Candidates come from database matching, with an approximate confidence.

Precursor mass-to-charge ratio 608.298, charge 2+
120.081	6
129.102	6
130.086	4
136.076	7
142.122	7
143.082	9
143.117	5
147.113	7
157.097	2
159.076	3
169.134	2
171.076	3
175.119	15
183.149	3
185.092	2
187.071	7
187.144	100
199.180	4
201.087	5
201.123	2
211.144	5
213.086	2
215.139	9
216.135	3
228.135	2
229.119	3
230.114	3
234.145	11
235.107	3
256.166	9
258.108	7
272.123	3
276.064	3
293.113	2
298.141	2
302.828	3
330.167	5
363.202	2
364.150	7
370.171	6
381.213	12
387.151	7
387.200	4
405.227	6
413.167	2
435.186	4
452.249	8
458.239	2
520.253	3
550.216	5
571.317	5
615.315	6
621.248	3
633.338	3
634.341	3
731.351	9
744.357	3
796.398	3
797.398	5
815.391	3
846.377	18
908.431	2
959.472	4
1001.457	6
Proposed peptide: TIDAAEYAFSK
Confidence in the match: near certain
Modifications: none
Source protein: Glutamate-1-semialdehyde 2,1-aminomutase (hemL, B4EUE1)
Protein positions: 415-425
Protein's organism: Proteus mirabilis
Marked peaks: imm(F) = 120.081; y1-H2O = 129.102; y1-NH3 = 130.086; imm(Y) = 136.076; internal AA = 143.082; y1 = 147.113; internal DA-CO = 159.076; internal DA = 187.071; a2 = 187.144; internal AE = 201.087; internal ID-CO = 201.123; b2 = 215.139; y2-H2O = 216.135; internal ID = 229.119; y2 = 234.145; internal YA = 235.107; internal DAA = 258.108; internal AAE = 272.123; internal EY = 293.113; b3 = 330.167; y3-H2O = 363.202; internal AEY = 364.150; y3 = 381.213; internal DAAE = 387.151; internal AAEY = 435.186; y4 = 452.249; y5 = 615.315; y6 = 744.357; y7 = 815.391; y9 = 1001.457
Probable co-eluting peptide: STTQYLDVMR, 2+, precursor 607.30. Ions: y1 = 175.119; y3 = 405.227; y4 = 520.253; y5 = 633.338; y6 = 796.398; b8 = 908.431

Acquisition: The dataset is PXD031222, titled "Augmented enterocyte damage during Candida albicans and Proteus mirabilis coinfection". The study covers Candida albicans and Proteus mirabilis HI4320. Conditions of this sample: strain: HI4320; medium: KBM cell culture medium; treatment: none (unconditioned medium); time: 5 h. The digest was prepared with trypsin. Spectra were acquired on Q Exactive HF.